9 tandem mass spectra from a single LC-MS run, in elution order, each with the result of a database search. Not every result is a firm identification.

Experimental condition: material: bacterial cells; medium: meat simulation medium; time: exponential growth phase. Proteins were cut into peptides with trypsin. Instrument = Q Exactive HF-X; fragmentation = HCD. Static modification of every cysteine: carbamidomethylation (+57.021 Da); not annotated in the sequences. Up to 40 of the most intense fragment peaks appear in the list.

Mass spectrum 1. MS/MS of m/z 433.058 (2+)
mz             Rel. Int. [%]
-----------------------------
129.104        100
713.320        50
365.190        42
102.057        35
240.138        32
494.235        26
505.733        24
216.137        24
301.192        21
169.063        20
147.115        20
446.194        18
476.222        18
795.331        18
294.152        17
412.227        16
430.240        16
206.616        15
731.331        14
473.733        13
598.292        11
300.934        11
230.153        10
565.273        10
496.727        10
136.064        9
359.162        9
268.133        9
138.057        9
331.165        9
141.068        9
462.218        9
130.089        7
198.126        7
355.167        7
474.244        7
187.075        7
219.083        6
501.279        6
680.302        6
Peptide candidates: unidentified

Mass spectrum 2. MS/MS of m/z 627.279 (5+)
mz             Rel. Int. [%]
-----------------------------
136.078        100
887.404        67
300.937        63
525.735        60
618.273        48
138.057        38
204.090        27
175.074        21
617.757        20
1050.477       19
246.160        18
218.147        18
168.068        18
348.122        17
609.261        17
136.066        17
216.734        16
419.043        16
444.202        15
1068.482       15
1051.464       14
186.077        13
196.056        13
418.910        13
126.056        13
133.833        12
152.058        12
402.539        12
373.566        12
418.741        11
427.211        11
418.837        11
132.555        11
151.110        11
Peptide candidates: not identified

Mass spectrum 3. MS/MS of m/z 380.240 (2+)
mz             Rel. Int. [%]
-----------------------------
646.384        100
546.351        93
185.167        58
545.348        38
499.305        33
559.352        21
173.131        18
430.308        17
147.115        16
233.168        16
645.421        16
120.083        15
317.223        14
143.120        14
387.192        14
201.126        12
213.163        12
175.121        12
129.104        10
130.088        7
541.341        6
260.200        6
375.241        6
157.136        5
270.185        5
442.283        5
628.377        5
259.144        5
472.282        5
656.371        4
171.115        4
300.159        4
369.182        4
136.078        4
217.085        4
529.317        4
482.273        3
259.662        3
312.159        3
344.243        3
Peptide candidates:
- LSELGIK [0.98]
Elemental formula: C34H62N8O11 | Share of listed intensity explained: 41% | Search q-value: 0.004
Peak annotations: y1-H2O at 129.10, y1-NH3 at 130.09, y1 at 147.12, a2 at 173.13, b2 at 201.13, y2 at 260.20, int ELG at 300.16, b3-H2O at 312.16, y3 at 317.22, int SELG at 387.19, y4 at 430.31, y5-H2O at 541.34, y5 at 559.35, y6-H2O at 628.38, y6 at 646.38

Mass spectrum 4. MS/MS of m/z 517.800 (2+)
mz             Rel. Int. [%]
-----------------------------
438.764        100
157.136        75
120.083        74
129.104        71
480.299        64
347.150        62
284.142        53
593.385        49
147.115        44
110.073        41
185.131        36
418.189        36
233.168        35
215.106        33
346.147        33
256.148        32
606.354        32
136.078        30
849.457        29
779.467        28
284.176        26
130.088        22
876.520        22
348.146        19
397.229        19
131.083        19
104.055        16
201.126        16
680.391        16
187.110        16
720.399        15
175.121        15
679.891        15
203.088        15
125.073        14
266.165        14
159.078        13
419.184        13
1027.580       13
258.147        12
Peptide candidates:
- GTPWLPVHK [0.98]
Elemental formula: C50H75N13O11 | Share of listed intensity explained: 41% | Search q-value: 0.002
Peak annotations: immonium H at 110.07, y1-H2O at 129.10, y1-NH3 at 130.09, a2 at 131.08, y1 at 147.12, b2 at 159.08, y2-H2O at 266.17, y2 at 284.18, int PWL at 397.23, y7 2+ at 438.76, y4 at 480.30, y5 at 593.39, y6 at 779.47, y7 at 876.52

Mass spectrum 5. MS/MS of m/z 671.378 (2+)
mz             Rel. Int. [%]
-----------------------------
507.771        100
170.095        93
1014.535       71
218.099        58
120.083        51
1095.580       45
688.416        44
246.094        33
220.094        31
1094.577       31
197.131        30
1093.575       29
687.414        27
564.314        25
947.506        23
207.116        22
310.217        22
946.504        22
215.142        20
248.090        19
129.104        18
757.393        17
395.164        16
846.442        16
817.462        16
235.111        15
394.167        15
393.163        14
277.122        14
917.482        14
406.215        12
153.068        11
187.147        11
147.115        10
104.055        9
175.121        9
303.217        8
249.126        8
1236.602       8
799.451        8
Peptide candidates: no reliable match

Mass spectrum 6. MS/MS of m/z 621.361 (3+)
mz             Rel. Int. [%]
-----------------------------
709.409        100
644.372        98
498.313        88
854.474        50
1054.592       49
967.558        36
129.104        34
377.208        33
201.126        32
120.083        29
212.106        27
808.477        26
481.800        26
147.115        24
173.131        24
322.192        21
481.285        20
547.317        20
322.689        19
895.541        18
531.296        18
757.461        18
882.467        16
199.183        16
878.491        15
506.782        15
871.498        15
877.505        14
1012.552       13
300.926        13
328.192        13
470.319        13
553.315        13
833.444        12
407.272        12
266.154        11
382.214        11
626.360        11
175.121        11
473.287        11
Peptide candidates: no reliable match

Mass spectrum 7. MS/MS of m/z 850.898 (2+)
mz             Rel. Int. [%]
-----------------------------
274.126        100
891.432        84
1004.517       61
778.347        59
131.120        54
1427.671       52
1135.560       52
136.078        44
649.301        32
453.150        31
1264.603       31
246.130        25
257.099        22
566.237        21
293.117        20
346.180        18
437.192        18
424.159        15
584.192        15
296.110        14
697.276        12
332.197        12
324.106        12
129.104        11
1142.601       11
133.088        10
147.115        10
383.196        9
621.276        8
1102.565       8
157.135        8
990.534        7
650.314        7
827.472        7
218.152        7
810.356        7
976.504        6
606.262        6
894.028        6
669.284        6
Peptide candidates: no peptide assigned

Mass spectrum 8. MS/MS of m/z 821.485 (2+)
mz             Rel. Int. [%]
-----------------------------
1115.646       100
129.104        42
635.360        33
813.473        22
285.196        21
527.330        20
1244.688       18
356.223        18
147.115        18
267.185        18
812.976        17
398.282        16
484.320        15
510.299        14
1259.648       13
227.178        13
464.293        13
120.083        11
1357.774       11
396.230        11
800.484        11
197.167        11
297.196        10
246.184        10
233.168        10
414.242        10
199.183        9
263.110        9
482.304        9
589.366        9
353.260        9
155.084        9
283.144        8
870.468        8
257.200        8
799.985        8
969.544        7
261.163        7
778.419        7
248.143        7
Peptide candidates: no reliable match

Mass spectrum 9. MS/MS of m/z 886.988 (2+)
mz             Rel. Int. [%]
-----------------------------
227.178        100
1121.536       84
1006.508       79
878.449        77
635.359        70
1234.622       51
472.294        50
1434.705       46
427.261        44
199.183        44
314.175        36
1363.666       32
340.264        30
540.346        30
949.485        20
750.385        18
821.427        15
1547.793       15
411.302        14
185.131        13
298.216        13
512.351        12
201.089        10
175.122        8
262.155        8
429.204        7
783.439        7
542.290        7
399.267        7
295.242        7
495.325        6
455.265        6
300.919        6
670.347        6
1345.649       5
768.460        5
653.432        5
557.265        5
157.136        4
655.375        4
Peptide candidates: unidentified